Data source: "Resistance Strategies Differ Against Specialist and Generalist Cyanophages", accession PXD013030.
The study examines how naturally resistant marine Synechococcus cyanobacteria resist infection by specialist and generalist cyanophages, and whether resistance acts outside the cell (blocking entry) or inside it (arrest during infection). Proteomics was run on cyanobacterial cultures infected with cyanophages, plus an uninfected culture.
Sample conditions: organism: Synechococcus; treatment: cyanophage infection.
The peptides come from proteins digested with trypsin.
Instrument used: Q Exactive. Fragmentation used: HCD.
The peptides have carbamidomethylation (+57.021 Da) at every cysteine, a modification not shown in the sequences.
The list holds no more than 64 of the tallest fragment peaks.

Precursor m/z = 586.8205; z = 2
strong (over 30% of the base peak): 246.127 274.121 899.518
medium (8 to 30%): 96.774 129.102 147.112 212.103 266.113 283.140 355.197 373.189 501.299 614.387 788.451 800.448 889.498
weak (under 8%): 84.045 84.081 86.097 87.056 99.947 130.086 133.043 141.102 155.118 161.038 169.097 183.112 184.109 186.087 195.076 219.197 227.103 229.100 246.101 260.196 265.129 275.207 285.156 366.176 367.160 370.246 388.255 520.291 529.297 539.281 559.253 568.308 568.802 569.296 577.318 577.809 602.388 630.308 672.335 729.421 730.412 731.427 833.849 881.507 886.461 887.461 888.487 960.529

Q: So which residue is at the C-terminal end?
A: Residue: lysine (K).

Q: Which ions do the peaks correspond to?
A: 147.112 y1+ +K | 275.207 y2+ +K | 501.299 y4+ +PE | 614.387 y5+ +L | 800.448 y7+ +AD | 899.518 y8+ +V | 274.121 b2+ +CI | 373.189 b3+ +V | 559.253 b5+ +AD | 672.335 b6+ +L | 129.102 y1-H2O+ | 130.086 y1-NH3+ | 881.507 y8-H2O+ | 133.043 a1+ | 246.127 a2+ | 577.809 precursor-H2O++ | 227.103 int(PE) | 355.197 int(PEK) | 84.045 imm(E-H2O) | 84.081 imm(K-NH3) | 86.097 imm(L/I)

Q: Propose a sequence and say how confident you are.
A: CIVADLPEKK (very high, 99%)

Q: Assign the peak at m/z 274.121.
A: Assignment for m/z 274.121: b2+, i.e. the first 2 residues (CI), charge 1+.